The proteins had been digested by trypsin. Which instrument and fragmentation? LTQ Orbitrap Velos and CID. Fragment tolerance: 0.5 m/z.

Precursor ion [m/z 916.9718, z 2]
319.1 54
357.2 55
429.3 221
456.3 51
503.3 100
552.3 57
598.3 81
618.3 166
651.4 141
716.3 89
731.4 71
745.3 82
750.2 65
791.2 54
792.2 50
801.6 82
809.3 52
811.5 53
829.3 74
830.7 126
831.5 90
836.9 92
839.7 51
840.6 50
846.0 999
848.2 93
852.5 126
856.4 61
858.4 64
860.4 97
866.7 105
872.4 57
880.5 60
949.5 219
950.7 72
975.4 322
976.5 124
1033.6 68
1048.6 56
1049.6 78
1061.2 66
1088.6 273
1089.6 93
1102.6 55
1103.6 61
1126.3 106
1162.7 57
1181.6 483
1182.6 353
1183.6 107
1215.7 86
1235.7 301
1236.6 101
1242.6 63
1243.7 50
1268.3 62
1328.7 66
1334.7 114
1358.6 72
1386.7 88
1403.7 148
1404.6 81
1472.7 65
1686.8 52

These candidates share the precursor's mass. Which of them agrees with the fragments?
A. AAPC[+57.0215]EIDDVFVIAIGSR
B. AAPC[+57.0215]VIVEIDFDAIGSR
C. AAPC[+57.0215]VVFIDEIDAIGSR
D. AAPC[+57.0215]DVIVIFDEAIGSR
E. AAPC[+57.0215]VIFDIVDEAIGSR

C: AAPC[+57.0215]VVFIDEIDAIGSR.

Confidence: 90%
Fragment matches:
y_3 +GSR	319.1
y_5 +AI	503.3
y_6 +D	618.3
y_7 +I	731.4
y_8 +E	860.4
y_9 +D	975.4
y_10 +I	1088.6
y_11 +F	1235.7
y_12 +V	1334.7
y_15(2+) +PC[+57.0215]V	846.0
b_6	598.3
b_7 +F	745.3
b_8 +I	858.4
b_10 +DE	1102.6
b_11 +I	1215.7
y_15-H2O(2+)	836.9
y_16-H2O(2+)	872.4
y_9 13C	976.5
y_10 13C	1089.6
y_11 13C	1236.6